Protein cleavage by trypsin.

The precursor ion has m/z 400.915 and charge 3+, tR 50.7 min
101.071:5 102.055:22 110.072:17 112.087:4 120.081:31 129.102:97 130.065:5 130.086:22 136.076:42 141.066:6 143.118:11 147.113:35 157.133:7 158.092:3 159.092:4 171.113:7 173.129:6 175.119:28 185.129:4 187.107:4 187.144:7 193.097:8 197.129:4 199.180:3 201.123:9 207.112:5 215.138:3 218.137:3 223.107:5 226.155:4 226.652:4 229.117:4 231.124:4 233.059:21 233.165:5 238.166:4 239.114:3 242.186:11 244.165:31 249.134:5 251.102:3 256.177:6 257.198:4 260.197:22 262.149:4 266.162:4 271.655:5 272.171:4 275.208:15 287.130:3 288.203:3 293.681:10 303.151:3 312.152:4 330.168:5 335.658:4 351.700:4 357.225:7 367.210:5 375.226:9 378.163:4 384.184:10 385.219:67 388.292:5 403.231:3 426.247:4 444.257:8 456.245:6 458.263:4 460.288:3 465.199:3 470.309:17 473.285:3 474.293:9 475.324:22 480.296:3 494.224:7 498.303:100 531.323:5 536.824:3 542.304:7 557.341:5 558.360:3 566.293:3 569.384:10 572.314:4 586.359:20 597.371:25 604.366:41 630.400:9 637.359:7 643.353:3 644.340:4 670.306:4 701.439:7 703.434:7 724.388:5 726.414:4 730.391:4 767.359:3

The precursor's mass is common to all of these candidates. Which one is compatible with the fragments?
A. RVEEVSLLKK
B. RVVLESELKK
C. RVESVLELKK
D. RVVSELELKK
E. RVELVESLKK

Final answer: E, RVELVESLKK. Per candidate, the matched b and y ions number 6 for A, 8 for B, 6 for C, 5 for D and 13 for E.

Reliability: 0.99
Fragment ions:
| m/z | ion |
|---|---|
| 102.055 | E immonium |
| 112.087 | R-NH3 immonium |
| 120.081 | b2-NH3++ |
| 129.102 | y1-H2O+ |
| 130.086 | y1-NH3+ |
| 147.113 | y1+ |
| 238.166 | y4++ |
| 256.177 | b2+ |
| 257.198 | y2-H2O+ |
| 275.208 | y2+ |
| 293.681 | y5-H2O++ |
| 330.168 | ESL internal |
| 357.225 | a3+ |
| 367.210 | b3-H2O+ |
| 385.219 | b3+ |
| 388.292 | y3+ |
| 458.263 | ESLK internal |
| 470.309 | a4+ |
| 473.285 | y8++ |
| 475.324 | y4+ |
| 480.296 | b4-H2O+ |
| 498.303 | b4+ |
| 586.359 | y5-H2O+ |
| 597.371 | b5+ |
| 604.366 | y5+ |
| 703.434 | y6+ |
| 726.414 | b6+ |
Probably mixed in: KHTLSYVDIK (3+), giving y2+ 260.197, b2+ 266.162, y3+ 375.226, y4+ 474.293, y5+ 637.359, y6+ 724.388, b6+ 730.391